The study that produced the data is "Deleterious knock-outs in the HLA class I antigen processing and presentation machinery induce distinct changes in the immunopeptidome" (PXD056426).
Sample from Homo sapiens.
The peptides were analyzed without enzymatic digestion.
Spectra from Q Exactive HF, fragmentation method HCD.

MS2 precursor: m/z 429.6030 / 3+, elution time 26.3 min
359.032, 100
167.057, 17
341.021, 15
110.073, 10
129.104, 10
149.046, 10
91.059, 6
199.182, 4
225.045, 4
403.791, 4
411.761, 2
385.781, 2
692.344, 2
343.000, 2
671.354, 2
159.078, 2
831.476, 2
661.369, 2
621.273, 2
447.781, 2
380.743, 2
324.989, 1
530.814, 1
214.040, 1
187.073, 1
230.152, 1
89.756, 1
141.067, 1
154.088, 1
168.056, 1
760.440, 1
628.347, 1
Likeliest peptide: LITKAVAASKER
Confidence: 90%
Modifications: none
Formula: C56H103N17O17
Calculated mass: 1285.7718 Da
Cleavages seen: 4 of 11
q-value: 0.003
Order not shown by the fragments: T3-K4, A7-R12
Peak annotations: 661.369 is y6 | 760.440 is y7 +V | 831.476 is y8 +A | 530.814 is y10^2 +TK | 199.182 is a2